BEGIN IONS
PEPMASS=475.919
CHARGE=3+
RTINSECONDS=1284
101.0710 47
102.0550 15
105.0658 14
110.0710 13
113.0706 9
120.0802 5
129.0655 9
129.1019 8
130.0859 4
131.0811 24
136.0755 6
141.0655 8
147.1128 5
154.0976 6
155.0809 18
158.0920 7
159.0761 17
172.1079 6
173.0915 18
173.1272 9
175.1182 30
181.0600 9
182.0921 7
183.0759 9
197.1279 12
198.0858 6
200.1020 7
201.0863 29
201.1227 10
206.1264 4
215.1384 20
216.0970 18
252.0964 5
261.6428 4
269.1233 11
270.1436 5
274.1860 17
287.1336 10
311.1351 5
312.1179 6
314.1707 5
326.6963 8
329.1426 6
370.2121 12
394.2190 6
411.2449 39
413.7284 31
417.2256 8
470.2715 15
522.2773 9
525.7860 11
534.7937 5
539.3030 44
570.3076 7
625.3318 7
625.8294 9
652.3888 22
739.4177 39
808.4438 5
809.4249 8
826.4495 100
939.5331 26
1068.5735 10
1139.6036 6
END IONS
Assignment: ASQAEISSLQHVR, almost certain, 99%
Elemental formula: C59H100N20O21 | Backbone bonds with an ion: 11 of 12 | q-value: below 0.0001 | Protein: Golgin A3 (GOLGA3, A0A8C0PBI3) | Protein positions: 553-565 | Neutral mass: 1424.735 Da
Annotation: imm(Q) 101.0710, imm(E) 102.0550, imm(H) 110.0710, a2 131.0811, b2-H2O 141.0655, y1-NH3 158.0920, b2 159.0761, int. QA-CO 172.1079, int. AE-CO 173.0915, int. IS-CO 173.1272, y1 175.1182, int. AE-H2O 183.0759, int. SQ-H2O 198.0858, int. QA 200.1020, int. AE 201.0863, int. IS 201.1227, y3 2+ 206.1264, int. SQ 216.0970, y4-NH3 2+ 261.6428, b3-H2O 269.1233, y2 274.1860, b3 287.1336, int. QAE-H2O 311.1351, int. AEI 314.1707, y5 2+ 326.6963, int. QAE 329.1426, y6 2+ 370.2121, y3-NH3 394.2190, y3 411.2449, y7 2+ 413.7284, y8 2+ 470.2715, y4-NH3 522.2773, y9-H2O 2+ 525.7860, y9 2+ 534.7937, y4 539.3030, y10 2+ 570.3076, y11-H2O 2+ 625.3318, y11-NH3 2+ 625.8294, y5 652.3888, y6 739.4177, y7-H2O 808.4438, y7-NH3 809.4249, y7 826.4495, y8 939.5331, y9 1068.5735, y10 1139.6036

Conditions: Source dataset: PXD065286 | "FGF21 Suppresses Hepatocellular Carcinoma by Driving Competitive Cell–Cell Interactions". The sample was taken from Canis lupus familiaris. Proteolytic enzyme: trypsin. The experiment used Q Exactive as its mass spectrometer.